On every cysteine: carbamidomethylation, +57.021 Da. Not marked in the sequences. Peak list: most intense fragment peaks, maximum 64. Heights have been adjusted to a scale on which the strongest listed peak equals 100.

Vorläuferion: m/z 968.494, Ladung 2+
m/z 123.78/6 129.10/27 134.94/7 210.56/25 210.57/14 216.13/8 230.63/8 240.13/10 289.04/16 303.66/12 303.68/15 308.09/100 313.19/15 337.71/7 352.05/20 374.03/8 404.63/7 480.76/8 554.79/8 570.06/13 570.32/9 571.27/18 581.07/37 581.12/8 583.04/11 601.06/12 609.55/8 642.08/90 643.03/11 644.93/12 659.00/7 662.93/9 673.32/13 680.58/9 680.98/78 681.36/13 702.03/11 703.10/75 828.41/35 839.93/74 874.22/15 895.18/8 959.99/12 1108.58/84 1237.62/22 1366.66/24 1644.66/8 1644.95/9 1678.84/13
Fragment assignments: y7 at 673.32, y11 at 1108.58, y11^2 at 554.79, y12 at 1237.62, y13 at 1366.66, y16 at 1678.84, y16^2 at 839.93, b5 at 570.32, b7 at 828.41, b2-18 at 240.13, b6-18 at 681.36, precursor-17^2 at 959.99, internal PSK at 313.19, internal PSKEE at 571.27
Proposed sequence: KEPSKEEPPQLSGPEAGR (fairly confident)
Molecular formula: C82H134N24O30; Share of listed intensity explained: 33%; Bond coverage: 5 of 17; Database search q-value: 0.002; From protein: Protein PRRC2A (Prrc2a, Q7TSC1); Protein's organism: Mus musculus; Observed mass: 1934.973 Da; Stretches of unproven order: K1-E2, P3-K5, P8-L11, S12-R18

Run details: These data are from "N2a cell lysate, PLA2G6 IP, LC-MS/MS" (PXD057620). Origin (species): Mus musculus. Conditions of this sample: strain: N2a; material: cell lysate; treatment: PLA2G6 antibody pull-down; medium: DMEM with 10% fetal bovine serum; extract: co-immunoprecipitation, in-gel trypsin digest. The proteins underwent trypsin digestion. Instrument: Q Exactive (fragmentation by HCD).